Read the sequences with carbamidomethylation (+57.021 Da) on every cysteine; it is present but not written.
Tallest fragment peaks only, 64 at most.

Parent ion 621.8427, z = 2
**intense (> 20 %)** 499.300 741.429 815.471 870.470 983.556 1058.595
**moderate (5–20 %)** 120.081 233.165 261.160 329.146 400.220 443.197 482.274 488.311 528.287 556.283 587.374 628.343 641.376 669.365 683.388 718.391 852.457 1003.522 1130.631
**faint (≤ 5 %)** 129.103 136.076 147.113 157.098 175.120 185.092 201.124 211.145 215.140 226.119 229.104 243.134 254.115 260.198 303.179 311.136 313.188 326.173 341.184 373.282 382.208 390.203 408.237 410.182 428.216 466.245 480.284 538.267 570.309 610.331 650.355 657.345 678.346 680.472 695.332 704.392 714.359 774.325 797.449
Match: SPSGVPMVDLLK (near certain, 99%)
Modifications: none
Monoisotopic mass: 1241.6690 Da
Precursor error: +1.5 ppm
Explained intensity: 38%
Cleavages seen: 8 of 11
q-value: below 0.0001
Observed mass: 1241.671 Da
Fragment annotation: y1-H2O (129.103), y1 (147.113), a2 (157.098), b2 (185.092), b3-H2O (254.115), y2 (260.198), b4-H2O (311.136), b4 (329.146), int(PSGV) (341.184), y3 (373.282), a5 (400.220), y7(2+) (408.237), b5 (428.216), int(PMVD) (443.197), y4 (488.311), int(PMVDL) (556.283), y5 (587.374), int(PMVDLL) (669.365), y7 (815.471), y10 (1058.595)

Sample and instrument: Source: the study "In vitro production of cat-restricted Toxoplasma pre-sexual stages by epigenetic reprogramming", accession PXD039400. Species listed for the study: Homo sapiens and Toxoplasma gondii RH. The sample: strain: RH AP2XII-1 mAID / AP2XI-2 mAID; material: infected human foreskin fibroblast cells; genotype: AP2XII-1 and AP2XI-2 conditional double knockdown (auxin-inducible degron); treatment: indole-3-acetic acid (AP2 depletion); time: 48 h; medium: DMEM with 10% fetal bovine serum. The peptides come from proteins digested with trypsin. Data acquired on Q Exactive HF.